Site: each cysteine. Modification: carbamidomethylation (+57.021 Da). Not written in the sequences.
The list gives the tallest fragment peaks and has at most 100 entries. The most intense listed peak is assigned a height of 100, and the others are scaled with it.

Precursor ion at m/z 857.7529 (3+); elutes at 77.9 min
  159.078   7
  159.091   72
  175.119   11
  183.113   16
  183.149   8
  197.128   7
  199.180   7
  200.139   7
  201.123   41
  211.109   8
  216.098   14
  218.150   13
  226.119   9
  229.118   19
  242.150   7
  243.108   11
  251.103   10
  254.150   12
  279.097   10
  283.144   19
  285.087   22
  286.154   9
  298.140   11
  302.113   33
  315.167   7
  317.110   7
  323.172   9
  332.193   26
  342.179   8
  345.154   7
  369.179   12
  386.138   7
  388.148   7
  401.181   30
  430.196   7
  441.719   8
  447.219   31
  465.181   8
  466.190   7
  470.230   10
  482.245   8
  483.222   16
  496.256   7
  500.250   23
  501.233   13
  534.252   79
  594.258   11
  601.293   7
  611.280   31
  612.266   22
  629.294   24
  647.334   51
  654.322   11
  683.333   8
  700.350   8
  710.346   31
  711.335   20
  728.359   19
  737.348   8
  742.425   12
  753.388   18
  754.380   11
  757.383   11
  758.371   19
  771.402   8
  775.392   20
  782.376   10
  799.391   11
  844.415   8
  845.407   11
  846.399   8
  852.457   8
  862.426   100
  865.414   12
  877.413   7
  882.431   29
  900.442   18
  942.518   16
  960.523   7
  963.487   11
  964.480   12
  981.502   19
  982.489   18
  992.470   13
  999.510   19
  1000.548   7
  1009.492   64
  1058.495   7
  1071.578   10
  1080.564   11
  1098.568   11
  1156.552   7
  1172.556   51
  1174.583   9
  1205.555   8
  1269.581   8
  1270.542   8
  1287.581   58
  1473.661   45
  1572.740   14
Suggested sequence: EVSANQVATVVWDYFSQLSDNAK
P(correct): 0.99
Also possible: none in contention
Modifications: none
Molecular formula: C114H171N29O39
Intensity explained: 76%
Bonds covered: 18 of 22
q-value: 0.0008
Protein: Apolipoprotein A-IV (APOA4, A0A6J2C0Z8)
Residues: 21-43
Taxon: Zalophus californianus
Fragment ions: 159.078 internal SA; 159.091 imm(W); 200.139 y_2-H2O; 201.123 a_2; 211.109 b_2-H2O; 216.098 internal SQ; 218.150 y_2; 229.118 b_2; 242.150 internal QL; 243.108 internal NQ; 251.103 internal DY-CO; 279.097 internal DY; 286.154 internal VW; 298.140 b_3-H2O; 302.113 internal WD; 315.167 y_3-NH3; 317.110 internal SDN; 332.193 y_3; 342.179 internal NQV; 369.179 b_4-H2O; 388.148 internal SDNA; 401.181 internal VWD; 430.196 y_4-NH3; 447.219 y_4; 483.222 b_5-H2O; 500.250 internal VVWD; 501.233 b_5; 534.252 y_5; 601.293 a_6; 611.280 b_6-H2O; 612.266 b_6-NH3; 629.294 b_6; 647.334 y_6; 710.346 b_7-H2O; 711.335 b_7-NH3; 728.359 b_7; 757.383 y_7-H2O; 758.371 y_7-NH3; 771.402 a_8; 775.392 y_7; 782.376 b_8-NH3; 799.391 b_8; 844.415 y_8-H2O; 845.407 y_8-NH3; 862.426 y_8; 882.431 b_9-H2O; 900.442 b_9; 981.502 b_10-H2O; 982.489 b_10-NH3; 992.470 y_9-NH3; 999.510 b_10; 1009.492 y_9; 1080.564 b_11-H2O; 1098.568 b_11; 1172.556 y_10; 1269.581 y_11-H2O; 1287.581 y_11; 1473.661 y_12; 1572.740 y_13

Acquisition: Sample organism: Zalophus californianus. Proteins were digested with trypsin. The experiment used Orbitrap Fusion Lumos as its mass spectrometer.